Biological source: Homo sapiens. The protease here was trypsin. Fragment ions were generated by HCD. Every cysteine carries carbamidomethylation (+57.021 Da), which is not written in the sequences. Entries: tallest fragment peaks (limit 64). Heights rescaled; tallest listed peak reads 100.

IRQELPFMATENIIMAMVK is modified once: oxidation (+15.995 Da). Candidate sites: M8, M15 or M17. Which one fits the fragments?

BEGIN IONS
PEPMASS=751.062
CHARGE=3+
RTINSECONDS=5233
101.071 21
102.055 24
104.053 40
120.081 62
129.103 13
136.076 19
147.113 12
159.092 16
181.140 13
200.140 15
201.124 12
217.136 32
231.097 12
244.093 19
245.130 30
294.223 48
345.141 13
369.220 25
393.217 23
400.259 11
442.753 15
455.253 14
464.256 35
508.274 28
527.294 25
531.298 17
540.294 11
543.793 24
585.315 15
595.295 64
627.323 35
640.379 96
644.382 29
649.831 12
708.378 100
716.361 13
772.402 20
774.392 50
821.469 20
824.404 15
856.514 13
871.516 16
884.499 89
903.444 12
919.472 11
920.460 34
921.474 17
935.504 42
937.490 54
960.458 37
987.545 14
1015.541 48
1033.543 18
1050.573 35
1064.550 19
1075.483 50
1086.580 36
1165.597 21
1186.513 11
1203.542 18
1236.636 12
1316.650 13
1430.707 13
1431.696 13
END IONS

Modification at M17 explains y(3) at 393.217 and y(4) at 464.256; modification at M15 does not. Ion evidence (y(5) at 595.295, y(6) at 708.378 and b(8) at 1015.541) fits M17, not M8. So it is M17: IRQELPFMATENIIMAM(+15.99)VK.

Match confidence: 0.99
Annotation:
| m/z | ion |
|---|---|
| 101.071 | immonium Q |
| 102.055 | immonium E |
| 104.053 | immonium M |
| 120.081 | immonium F |
| 129.103 | y(1)-18 |
| 147.113 | y(1) |
| 217.136 | PF-28 internal |
| 231.097 | TE internal |
| 244.093 | EN internal |
| 245.130 | PF internal |
| 345.141 | TEN internal |
| 369.220 | b(6)^2 |
| 393.217 | y(3) |
| 400.259 | y(4)-64 |
| 442.753 | b(7)^2 |
| 464.256 | y(4) |
| 508.274 | b(8)^2 |
| 527.294 | b(4) |
| 531.298 | y(5)-64 |
| 543.793 | b(9)^2 |
| 585.315 | b(10)-18^2 |
| 595.295 | y(5) |
| 640.379 | b(5) |
| 644.382 | y(6)-64 |
| 649.831 | b(11)-18^2 |
| 708.378 | y(6) |
| 772.402 | b(13)^2 |
| 821.469 | y(7) |
| 884.499 | b(7) |
| 921.474 | b(16)-17^2 |
| 935.504 | y(8) |
| 987.545 | a(8) |
| 1015.541 | b(8) |
| 1064.550 | y(9) |
| 1086.580 | b(9) |
| 1165.597 | y(10) |
| 1236.636 | y(11) |
| 1430.707 | b(12) |